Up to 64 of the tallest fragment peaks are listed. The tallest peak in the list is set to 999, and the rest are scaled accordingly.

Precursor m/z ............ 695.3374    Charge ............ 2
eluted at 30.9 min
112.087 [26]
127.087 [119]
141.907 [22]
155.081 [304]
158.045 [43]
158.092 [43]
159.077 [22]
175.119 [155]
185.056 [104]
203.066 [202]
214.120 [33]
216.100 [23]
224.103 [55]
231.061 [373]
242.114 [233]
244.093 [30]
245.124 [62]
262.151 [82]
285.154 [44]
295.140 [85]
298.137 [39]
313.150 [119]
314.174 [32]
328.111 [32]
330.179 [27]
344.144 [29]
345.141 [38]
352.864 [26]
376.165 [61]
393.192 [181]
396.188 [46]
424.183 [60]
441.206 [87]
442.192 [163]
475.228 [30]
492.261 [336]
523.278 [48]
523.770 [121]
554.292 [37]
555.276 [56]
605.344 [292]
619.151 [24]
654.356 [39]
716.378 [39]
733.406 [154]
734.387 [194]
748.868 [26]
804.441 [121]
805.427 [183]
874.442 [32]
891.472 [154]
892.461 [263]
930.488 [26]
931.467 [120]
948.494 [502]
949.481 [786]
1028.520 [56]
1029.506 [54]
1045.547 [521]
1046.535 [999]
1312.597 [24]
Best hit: DDLPGSAQ(deam)IVMSR - 90%
Error: -0.2 ppm | Share of listed intensity explained: 71% | Bond coverage: 11 of 12 | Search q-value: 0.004 | From protein: Dihydrofolate reductase HdrA (hdrA, P15093) | Protein positions: 54-66
Assignments:
112.09	immonium R-NH3
127.09	int. PG-CO
155.08	int. PG
158.09	y1-NH3
159.08	int. SA
175.12	y1
203.07	a2
216.10	int. GSA
224.10	int. PGS-H2O
231.06	b2
242.11	int. PGS
245.12	y2-NH3
262.15	y2
313.15	int. PGSA
314.17	int. AQ(deam)I
344.14	b3
345.14	int. GSAQ(deam)
376.17	y3-NH3
393.19	y3
442.19	int. PGSAQ(deam)
492.26	y4
523.77	y10++
555.28	int. PGSAQ(deam)I
605.34	y5
716.38	y6-H2O
734.39	y6
805.43	y7
874.44	y8-H2O
892.46	y8
931.47	y9-H2O
949.48	y9
1028.52	y10-H2O
1029.51	y10-NH3
1046.54	y10

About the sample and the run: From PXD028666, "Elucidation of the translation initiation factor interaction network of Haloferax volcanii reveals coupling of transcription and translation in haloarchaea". The origin of the sample is Haloferax volcanii. Experimental condition: material: cytoplasmic extract, nickel affinity eluate; extract: His6-tag co-affinity isolation, tryptic digest. The digest was prepared with trypsin. MS/MS on LTQ Orbitrap Velos, fragmentation by HCD.